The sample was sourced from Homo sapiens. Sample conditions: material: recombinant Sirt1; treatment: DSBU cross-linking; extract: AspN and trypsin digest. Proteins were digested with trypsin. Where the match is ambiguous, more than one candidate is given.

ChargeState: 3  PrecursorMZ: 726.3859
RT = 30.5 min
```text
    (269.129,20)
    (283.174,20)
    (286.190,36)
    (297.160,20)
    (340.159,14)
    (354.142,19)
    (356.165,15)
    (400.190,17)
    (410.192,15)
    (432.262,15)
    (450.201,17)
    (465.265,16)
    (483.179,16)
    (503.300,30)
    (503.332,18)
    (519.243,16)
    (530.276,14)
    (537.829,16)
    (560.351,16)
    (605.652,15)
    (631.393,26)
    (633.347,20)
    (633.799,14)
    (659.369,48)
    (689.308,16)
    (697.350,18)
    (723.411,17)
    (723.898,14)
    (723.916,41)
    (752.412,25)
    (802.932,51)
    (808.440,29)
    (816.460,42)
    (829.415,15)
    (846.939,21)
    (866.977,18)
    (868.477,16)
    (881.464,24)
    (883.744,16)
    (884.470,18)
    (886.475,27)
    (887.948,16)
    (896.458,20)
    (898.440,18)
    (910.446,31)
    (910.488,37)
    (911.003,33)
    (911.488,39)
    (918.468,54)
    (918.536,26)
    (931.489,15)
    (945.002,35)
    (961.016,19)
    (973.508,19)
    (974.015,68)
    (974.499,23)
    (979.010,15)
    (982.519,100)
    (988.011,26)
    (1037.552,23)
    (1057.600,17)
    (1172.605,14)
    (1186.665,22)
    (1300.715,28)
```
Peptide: NVGSSTGEKNERTSVAGTVRK
P(correct): 0.99
Modifications: none
Molecular formula: C87H153N31O34
Calculated monoisotopic mass: 2176.1196 Da
Matched intensity: 38%
Backbone bonds with an ion: 11 of 20
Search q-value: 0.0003
Order not fixed by the main ion series: N1-V2, G3-S4, G7-E8, N10-E11, T13-V15, T18-K21
Fragment ions:
```text
    (269.129,20) ?
    (283.174,20) ?
    (286.190,36) y2-NH3
    (297.160,20) ?
    (340.159,14) b4-H2O
    (354.142,19) ?
    (356.165,15) ?
    (400.190,17) ?
    (410.192,15) ?
    (432.262,15) ?
    (450.201,17) ?
    (465.265,16) ?
    (483.179,16) ?
    (503.300,30) ?
    (503.332,18) y4
    (519.243,16) ?
    (530.276,14) ?
    (537.829,16) y10++
    (560.351,16) y5
    (605.652,15) ?
    (631.393,26) y6
    (633.347,20) ?
    (633.799,14) ?
    (659.369,48) y12++
    (689.308,16) ?
    (697.350,18) ?
    (723.411,17) y13++
    (723.898,14) ?
    (723.916,41) ?
    (752.412,25) ?
    (802.932,51) ?
    (808.440,29) ?
    (816.460,42) y15++
    (829.415,15) ?
    (846.939,21) ?
    (866.977,18) y16++
    (868.477,16) ?
    (881.464,24) ?
    (883.744,16) ?
    (884.470,18) ?
    (886.475,27) ?
    (887.948,16) ?
    (896.458,20) ?
    (898.440,18) ?
    (910.446,31) ?
    (910.488,37) y17++
    (911.003,33) ?
    (911.488,39) ?
    (918.468,54) ?
    (918.536,26) y9
    (931.489,15) ?
    (945.002,35) y18-H2O++
    (961.016,19) ?
    (973.508,19) y19-H2O++
    (974.015,68) y19-NH3++
    (974.499,23) ?
    (979.010,15) ?
    (982.519,100) y19++
    (988.011,26) ?
    (1037.552,23) ?
    (1057.600,17) y10-NH3
    (1172.605,14) ?
    (1186.665,22) y11-NH3
    (1300.715,28) y12-NH3
```